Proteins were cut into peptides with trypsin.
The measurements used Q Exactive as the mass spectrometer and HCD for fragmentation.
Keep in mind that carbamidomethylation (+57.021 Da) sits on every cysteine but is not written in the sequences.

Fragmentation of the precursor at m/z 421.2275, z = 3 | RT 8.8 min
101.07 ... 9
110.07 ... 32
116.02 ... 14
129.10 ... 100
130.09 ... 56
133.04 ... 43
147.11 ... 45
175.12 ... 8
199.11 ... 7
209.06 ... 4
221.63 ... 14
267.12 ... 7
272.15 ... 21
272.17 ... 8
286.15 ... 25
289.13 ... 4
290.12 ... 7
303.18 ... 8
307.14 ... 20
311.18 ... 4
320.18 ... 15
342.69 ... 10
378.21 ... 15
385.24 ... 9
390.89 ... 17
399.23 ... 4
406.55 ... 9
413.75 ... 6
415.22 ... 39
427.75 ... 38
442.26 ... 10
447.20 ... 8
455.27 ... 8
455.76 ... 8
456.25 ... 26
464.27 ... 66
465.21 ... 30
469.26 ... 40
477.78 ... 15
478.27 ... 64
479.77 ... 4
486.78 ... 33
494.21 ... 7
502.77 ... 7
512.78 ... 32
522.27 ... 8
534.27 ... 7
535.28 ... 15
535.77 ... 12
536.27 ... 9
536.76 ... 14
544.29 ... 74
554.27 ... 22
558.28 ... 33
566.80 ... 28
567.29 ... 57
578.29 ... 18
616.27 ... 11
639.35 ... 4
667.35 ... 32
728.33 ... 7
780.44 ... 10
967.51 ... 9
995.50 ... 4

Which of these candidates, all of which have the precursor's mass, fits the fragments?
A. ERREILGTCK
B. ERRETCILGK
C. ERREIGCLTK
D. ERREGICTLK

ERREILGTCK, choice A.

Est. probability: 0.99
Fragment assignments:
129.10 → y1-H2O
130.09 → y1-NH3
133.04 → immonium C(cam)
147.11 → y1
221.63 → b3++
286.15 → b2
289.13 → y2-H2O
290.12 → y2-NH3
307.14 → y2
342.69 → b5++
378.21 → y9+++
399.23 → b6++
415.22 → precursor-H2O+++
427.75 → b7++
442.26 → b3
447.20 → y4-H2O
465.21 → y4
469.26 → b8-H2O++
478.27 → b8++
554.27 → b4-NH3
558.28 → b9++
578.29 → y5
667.35 → b5-NH3
780.44 → b6-NH3